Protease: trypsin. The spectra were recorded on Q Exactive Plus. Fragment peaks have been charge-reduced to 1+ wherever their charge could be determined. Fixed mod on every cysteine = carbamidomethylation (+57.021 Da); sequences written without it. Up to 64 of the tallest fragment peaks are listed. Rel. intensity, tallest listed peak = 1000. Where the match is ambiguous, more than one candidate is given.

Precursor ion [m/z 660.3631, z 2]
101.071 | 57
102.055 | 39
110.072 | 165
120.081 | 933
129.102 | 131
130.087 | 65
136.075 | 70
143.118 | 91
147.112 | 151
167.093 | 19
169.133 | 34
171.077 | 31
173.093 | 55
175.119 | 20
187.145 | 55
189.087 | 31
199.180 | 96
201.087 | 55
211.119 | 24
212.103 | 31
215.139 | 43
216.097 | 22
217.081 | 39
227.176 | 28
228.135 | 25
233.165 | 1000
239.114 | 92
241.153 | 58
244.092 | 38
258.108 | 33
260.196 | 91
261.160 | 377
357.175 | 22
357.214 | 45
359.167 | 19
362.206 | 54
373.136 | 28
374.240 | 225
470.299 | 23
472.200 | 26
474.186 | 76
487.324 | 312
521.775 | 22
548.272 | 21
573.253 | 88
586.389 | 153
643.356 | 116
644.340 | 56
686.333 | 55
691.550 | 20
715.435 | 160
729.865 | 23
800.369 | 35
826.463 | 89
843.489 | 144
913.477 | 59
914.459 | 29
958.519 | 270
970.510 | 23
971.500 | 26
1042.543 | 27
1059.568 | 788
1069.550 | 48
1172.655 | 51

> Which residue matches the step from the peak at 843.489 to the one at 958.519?
The gap is 115.030, which matches aspartate (D), residue mass 115.027.

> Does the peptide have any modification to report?
No modifications to list.

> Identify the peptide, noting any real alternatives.
1. FLTDQEVINLK, confident

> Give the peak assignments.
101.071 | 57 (imm Q)
102.055 | 39 (imm E)
110.072 | 165 (none)
120.081 | 933 (imm F)
129.102 | 131 (y1-H2O)
130.087 | 65 (y1-NH3)
136.075 | 70 (none)
143.118 | 91 (none)
147.112 | 151 (y1)
167.093 | 19 (none)
169.133 | 34 (none)
171.077 | 31 (none)
173.093 | 55 (none)
175.119 | 20 (none)
187.145 | 55 (internal LT-CO)
189.087 | 31 (internal TD-CO)
199.180 | 96 (none)
201.087 | 55 (none)
211.119 | 24 (none)
212.103 | 31 (none)
215.139 | 43 (internal LT)
216.097 | 22 (internal DQ-CO)
217.081 | 39 (internal TD)
227.176 | 28 (none)
228.135 | 25 (internal IN)
233.165 | 1000 (a2)
239.114 | 92 (none)
241.153 | 58 (none)
244.092 | 38 (internal DQ)
258.108 | 33 (internal QE)
260.196 | 91 (y2)
261.160 | 377 (b2)
357.175 | 22 (internal QEV)
357.214 | 45 (y3-NH3)
359.167 | 19 (none)
362.206 | 54 (b3)
373.136 | 28 (internal DQE)
374.240 | 225 (y3)
470.299 | 23 (y4-NH3)
472.200 | 26 (internal DQEV)
474.186 | 76 (internal TDQE)
487.324 | 312 (y4)
521.775 | 22 (y9-NH3^2)
548.272 | 21 (none)
573.253 | 88 (none)
586.389 | 153 (y5)
643.356 | 116 (none)
644.340 | 56 (none)
686.333 | 55 (none)
691.550 | 20 (none)
715.435 | 160 (y6)
729.865 | 23 (none)
800.369 | 35 (none)
826.463 | 89 (y7-NH3)
843.489 | 144 (y7)
913.477 | 59 (none)
914.459 | 29 (none)
958.519 | 270 (y8)
970.510 | 23 (none)
971.500 | 26 (none)
1042.543 | 27 (y9-NH3)
1059.568 | 788 (y9)
1069.550 | 48 (none)
1172.655 | 51 (y10)